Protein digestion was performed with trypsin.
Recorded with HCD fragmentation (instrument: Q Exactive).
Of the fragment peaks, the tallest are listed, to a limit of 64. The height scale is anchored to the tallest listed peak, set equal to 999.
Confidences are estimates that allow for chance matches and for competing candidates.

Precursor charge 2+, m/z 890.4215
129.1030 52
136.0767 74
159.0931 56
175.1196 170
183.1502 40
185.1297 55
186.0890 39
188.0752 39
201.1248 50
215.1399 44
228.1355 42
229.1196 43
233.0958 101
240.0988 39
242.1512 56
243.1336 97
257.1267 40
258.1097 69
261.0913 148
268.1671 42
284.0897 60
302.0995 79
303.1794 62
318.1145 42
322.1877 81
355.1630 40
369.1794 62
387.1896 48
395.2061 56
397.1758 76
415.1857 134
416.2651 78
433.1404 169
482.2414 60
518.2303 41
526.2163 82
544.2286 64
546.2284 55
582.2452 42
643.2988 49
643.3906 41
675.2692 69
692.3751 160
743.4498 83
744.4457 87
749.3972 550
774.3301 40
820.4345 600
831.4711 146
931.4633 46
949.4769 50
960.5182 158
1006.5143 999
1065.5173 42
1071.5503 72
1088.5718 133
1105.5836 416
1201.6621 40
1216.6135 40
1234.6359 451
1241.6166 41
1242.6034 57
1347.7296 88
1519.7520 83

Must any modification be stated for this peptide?
No reportable modification.

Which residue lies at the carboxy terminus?
Arginine, i.e. R.

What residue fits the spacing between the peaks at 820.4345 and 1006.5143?
The separation is 186.0798, consistent with tryptophan (W) at residue mass 186.0793.

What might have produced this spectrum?
MEGDLEVWAGPLSGYR
Conf.: fairly confident
Alternatives: MEGDIEVWAGPLSGYR, doubtful
I/L variants: identical fragment masses.

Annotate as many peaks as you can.
Y immonium = 136.0767, W immonium = 159.0931, y1+ = 175.1196, LS internal = 201.1248, LE-CO internal = 215.1399, DL internal = 229.1196, a2+ = 233.0958, LE internal = 243.1336, b2+ = 261.0913, GPL internal = 268.1671, EGD-H2O internal = 284.0897, EGD internal = 302.0995, b3+ = 318.1145, y3+ = 395.2061, EGDL internal = 415.1857, b4+ = 433.1404, y4+ = 482.2414, a5+ = 518.2303, b5+ = 546.2284, b6+ = 675.2692, y6+ = 692.3751, y7+ = 749.3972, b7+ = 774.3301, y8+ = 820.4345, y9+ = 1006.5143, y10+ = 1105.5836, y11-H2O+ = 1216.6135, y11+ = 1234.6359, y14+ = 1519.7520

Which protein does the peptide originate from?
Alpha-galactosidase 1 (AGAL1, Q9FT97, Arabidopsis thaliana), residues 328 to 343; it is shared, with other genes numbering 4.